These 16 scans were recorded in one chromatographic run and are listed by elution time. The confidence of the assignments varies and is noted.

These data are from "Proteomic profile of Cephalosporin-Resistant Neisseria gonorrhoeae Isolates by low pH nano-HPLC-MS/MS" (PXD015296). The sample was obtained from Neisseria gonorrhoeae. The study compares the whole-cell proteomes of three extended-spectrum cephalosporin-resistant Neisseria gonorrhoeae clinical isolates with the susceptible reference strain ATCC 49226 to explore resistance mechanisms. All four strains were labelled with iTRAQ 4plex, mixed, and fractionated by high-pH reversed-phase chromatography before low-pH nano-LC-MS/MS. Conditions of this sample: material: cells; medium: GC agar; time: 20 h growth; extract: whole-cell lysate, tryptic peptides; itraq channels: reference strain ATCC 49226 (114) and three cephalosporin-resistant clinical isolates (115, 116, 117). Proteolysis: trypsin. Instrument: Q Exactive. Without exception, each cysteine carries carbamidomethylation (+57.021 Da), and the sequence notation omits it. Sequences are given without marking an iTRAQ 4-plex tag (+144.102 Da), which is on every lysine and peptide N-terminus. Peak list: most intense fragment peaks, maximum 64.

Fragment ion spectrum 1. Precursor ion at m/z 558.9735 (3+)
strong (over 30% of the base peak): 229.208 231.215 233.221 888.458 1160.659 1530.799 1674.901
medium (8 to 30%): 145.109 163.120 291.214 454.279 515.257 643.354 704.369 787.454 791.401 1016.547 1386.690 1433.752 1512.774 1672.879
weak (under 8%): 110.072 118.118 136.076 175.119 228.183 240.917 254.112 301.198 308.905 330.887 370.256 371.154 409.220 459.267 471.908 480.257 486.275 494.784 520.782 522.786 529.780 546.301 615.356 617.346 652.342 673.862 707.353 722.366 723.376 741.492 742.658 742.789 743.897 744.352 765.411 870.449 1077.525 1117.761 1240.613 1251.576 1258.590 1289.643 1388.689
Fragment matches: no ion series assigned
What it could be: no reliable match

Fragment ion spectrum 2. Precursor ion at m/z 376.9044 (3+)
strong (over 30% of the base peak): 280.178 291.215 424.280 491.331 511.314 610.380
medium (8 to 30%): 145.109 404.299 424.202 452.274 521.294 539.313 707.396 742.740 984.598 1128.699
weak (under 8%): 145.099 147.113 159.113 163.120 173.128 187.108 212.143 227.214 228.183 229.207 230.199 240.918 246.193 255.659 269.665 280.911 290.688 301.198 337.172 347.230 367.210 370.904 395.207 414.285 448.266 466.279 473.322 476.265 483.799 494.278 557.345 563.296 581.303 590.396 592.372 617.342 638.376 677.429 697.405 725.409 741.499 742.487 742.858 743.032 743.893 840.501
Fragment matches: no ion series assigned
What it could be: no confident match

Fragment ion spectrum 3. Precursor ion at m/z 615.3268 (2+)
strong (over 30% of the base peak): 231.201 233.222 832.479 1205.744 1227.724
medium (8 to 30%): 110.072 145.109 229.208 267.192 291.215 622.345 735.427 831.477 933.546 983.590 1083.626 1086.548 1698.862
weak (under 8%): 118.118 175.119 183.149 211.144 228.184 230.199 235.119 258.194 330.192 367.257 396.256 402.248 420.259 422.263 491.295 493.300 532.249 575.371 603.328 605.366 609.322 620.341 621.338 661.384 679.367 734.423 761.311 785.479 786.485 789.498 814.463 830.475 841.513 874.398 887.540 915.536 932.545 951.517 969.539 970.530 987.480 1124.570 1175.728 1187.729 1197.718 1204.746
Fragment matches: no ion series assigned
What it could be: no reliable match

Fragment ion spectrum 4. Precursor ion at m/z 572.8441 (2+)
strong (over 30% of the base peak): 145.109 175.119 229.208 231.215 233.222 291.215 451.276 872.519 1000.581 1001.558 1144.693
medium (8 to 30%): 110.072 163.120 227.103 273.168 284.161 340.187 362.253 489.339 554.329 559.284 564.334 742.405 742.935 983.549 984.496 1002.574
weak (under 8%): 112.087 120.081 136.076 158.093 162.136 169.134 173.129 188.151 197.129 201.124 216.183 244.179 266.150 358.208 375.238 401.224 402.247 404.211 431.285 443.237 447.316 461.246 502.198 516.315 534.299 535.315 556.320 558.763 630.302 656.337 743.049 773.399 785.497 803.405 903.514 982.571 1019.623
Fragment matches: y1 (175.119) | y3 (375.238) | y7 (785.497) | y8 (872.519) | b1 (273.168) | b3 (461.246) | y1-NH3 (158.093) | y3-NH3 (358.208) | y5-NH3 (554.329) | b3-H2O (443.237) | b4-H2O (556.320) | p-NH3²⁺ (564.334) | R-NH3 immonium (112.087) | tag ion (145.109)
What it could be:
#1 QSTLPVSLR [75%]
#2 none of these [25%]

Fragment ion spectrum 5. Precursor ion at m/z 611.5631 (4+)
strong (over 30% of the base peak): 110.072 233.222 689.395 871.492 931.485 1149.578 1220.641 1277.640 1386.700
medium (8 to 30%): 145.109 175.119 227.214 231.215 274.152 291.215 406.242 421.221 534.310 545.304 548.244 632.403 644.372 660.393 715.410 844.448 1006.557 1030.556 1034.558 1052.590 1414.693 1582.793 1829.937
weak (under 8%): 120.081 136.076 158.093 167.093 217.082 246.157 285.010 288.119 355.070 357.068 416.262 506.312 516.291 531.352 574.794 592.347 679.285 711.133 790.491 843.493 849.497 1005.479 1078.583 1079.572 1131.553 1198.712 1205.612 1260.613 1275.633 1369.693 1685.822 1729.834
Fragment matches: no ion series assigned
What it could be: unknown

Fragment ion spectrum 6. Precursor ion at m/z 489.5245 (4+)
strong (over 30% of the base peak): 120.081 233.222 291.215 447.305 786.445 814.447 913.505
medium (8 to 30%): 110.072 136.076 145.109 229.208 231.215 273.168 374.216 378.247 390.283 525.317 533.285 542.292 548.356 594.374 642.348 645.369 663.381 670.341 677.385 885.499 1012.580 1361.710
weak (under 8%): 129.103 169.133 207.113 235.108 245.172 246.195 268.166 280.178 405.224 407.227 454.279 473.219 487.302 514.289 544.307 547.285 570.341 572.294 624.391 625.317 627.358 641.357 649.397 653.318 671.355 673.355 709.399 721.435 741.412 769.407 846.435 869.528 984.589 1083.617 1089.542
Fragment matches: no ion series assigned
What it could be: not identified

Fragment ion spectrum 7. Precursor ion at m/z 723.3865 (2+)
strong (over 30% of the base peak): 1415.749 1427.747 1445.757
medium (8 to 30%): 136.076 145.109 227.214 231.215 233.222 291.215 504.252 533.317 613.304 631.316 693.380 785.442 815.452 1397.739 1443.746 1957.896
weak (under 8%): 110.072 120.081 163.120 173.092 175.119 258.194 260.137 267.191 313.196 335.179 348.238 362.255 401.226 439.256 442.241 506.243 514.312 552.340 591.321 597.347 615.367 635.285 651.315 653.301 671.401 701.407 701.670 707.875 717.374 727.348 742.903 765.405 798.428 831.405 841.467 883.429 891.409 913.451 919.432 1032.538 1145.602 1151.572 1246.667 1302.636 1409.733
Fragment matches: no ion series assigned
What it could be: no peptide assigned

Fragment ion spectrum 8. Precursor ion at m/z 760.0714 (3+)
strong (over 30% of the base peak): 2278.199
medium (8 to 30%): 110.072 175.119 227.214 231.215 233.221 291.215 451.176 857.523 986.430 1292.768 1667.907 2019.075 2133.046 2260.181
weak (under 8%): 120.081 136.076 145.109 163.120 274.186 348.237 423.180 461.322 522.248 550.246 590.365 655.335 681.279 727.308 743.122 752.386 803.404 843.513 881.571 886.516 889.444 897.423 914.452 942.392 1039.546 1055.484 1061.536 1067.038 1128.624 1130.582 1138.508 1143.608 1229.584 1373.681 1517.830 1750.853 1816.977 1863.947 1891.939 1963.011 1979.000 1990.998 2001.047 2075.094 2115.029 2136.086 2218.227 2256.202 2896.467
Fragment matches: no ion series assigned
What it could be: unassigned

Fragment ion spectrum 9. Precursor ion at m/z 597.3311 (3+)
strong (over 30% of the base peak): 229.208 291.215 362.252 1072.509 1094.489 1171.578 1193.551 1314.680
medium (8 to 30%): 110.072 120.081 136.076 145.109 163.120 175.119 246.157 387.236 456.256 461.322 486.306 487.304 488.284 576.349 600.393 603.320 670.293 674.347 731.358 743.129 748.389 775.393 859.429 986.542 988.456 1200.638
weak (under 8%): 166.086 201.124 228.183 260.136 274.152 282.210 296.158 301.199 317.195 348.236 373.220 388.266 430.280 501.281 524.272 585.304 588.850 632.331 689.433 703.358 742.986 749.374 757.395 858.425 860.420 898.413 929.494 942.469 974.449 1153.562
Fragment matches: no ion series assigned
What it could be: none found

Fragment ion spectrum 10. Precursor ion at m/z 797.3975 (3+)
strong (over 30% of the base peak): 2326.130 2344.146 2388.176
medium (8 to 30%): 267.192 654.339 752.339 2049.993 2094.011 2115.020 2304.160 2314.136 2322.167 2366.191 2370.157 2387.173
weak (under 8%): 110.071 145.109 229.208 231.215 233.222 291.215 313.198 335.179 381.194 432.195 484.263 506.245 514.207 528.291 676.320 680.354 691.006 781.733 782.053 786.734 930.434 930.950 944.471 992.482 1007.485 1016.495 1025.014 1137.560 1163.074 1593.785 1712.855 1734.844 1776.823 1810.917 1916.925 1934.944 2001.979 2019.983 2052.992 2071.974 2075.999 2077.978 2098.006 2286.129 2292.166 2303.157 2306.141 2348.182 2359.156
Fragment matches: no ion series assigned
What it could be: unknown

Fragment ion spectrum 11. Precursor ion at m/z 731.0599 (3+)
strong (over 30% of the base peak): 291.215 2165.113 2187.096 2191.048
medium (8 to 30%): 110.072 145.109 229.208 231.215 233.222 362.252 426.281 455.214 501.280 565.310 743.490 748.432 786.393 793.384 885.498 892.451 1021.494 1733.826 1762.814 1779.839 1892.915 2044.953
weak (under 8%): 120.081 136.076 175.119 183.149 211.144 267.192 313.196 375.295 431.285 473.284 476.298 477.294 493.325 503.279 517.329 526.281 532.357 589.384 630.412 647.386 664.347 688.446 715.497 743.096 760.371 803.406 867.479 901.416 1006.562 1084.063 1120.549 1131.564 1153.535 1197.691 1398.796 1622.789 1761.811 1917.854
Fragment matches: no ion series assigned
What it could be: none found

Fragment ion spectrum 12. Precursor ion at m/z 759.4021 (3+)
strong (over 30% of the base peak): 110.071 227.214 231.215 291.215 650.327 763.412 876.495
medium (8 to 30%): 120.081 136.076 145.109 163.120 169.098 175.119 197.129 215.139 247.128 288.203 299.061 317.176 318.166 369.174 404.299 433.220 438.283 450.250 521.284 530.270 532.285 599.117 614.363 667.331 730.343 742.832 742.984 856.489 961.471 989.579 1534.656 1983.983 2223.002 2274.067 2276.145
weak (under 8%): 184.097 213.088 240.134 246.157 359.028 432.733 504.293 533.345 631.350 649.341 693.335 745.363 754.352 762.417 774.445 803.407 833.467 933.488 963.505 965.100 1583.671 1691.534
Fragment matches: y1 (175.119) | y2 (246.157) | y6 (649.341) | y7 (762.417) | y8 (833.467) | b5 (614.363) | b7 (856.489) | F immonium (120.081) | tag ion (145.109)
What it could be:
#1 LADLGIELESEEALNAAFAR [90%]
Mods: only the fixed ones | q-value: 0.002 | Residues whose order the peaks leave open: L1-G5, I6-E7, L8-E12, N15-F18

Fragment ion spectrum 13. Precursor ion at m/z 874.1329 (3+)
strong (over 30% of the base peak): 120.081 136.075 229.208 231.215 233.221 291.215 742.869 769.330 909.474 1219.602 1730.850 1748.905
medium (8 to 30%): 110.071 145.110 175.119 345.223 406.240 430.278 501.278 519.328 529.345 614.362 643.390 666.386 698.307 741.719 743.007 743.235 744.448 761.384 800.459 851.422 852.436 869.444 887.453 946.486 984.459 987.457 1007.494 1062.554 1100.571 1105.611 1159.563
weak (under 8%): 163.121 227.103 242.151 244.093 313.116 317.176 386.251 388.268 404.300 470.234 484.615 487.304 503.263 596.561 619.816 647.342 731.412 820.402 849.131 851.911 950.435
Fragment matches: y1 (291.215) | y2 (406.240) | y3 (519.328) | y4 (666.386) | y6 (909.474) | b3 (430.278) | b4 (529.345) | b5 (643.390) | b6 (744.448) | b10-H2O (1219.602) | F immonium (120.081) | Y immonium (136.075) | tag ion (145.110)
What it could be:
#1 ATLVNTYDNTVLYVDQFIDK [90%]
Mods: only the fixed ones | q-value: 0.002 | Residues whose order the peaks leave open: A1-L3, Y7-V14, D15-Q16

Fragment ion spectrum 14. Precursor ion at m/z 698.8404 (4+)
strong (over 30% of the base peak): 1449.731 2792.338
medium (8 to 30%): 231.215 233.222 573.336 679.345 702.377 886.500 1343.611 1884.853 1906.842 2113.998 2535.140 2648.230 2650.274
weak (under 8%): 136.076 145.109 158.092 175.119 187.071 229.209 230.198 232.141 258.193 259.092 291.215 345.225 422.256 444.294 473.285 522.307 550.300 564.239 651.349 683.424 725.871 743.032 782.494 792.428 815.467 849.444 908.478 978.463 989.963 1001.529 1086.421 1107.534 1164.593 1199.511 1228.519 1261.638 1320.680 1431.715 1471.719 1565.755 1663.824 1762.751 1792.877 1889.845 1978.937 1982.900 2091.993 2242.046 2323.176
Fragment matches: no ion series assigned
What it could be: not identified

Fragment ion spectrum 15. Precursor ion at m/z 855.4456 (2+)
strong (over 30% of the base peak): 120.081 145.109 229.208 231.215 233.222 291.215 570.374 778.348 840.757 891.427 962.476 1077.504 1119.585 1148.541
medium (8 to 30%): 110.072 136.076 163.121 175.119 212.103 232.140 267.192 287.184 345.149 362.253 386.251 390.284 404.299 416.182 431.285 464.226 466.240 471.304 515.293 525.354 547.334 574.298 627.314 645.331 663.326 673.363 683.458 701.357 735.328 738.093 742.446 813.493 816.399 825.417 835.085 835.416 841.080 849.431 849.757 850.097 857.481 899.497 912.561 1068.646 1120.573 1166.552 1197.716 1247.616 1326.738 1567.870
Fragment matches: no ion series assigned
What it could be: no reliable match

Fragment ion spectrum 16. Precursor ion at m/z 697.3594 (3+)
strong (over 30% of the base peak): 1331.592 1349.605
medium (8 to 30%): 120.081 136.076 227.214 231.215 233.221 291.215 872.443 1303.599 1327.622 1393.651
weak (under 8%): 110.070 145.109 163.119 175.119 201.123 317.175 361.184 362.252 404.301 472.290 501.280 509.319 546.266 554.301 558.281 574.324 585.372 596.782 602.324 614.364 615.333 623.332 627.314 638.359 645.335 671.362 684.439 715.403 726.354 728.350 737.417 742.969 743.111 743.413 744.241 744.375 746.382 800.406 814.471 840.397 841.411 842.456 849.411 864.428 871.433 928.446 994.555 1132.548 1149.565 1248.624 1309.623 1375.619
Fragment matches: y1 (175.119) | y3 (361.184) | y7 (871.433) | y8 (928.446) | y10 (1132.548) | b4 (546.266) | b5 (645.335) | b6 (746.382) | y16-NH3²⁺ (872.443) | F immonium (120.081) | Y immonium (136.076) | tag ion (145.109)
What it could be:
#1 QGDTVTLVGFGTFYVGER [90%]
Mods: only the fixed ones | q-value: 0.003 | Residues whose order the peaks leave open: Q1-T4, L7-V8, G9-F10, T12-V15, G16-E17